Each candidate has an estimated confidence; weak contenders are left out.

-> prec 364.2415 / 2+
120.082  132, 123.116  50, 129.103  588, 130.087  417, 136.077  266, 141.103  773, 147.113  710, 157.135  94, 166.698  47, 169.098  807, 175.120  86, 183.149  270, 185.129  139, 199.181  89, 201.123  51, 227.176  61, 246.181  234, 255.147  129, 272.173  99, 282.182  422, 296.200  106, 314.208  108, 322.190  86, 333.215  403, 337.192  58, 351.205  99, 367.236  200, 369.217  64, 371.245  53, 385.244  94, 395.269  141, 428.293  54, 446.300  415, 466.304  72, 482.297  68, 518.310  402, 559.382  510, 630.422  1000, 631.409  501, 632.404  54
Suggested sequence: PAILSVK 99%
Mods: none; Elemental formula: C34H62N8O9; Precursor mass error: +6.1 ppm; Explained intensity: 73%; Organism: Saccharomyces cerevisiae; Neutral mass: 726.468 Da; Specificity: one end was not made by the enzyme; Order not shown by the fragments: none
Interpreted peaks:
147.113,y1
246.181,y2
333.215,y3
446.300,y4
559.382,y5
630.422,y6
169.098,b2
282.182,b3
395.269,b4
482.297,b5
129.103,y1-H2O
130.087,y1-NH3
428.293,y4-H2O
141.103,a2
157.135,int AI-CO
185.129,int AI
199.181,int IL-CO
201.123,int LS
227.176,int IL
296.200,int ILS-H2O
314.208,int ILS
385.244,int AILS

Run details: The sample comes from Saccharomyces cerevisiae. Conditions of this sample: material: mitochondria; genotype: wild type; method: Orbitrap Exploris 480, DDA positive mode. Digestion protease: trypsin. Fragmentation type: HCD.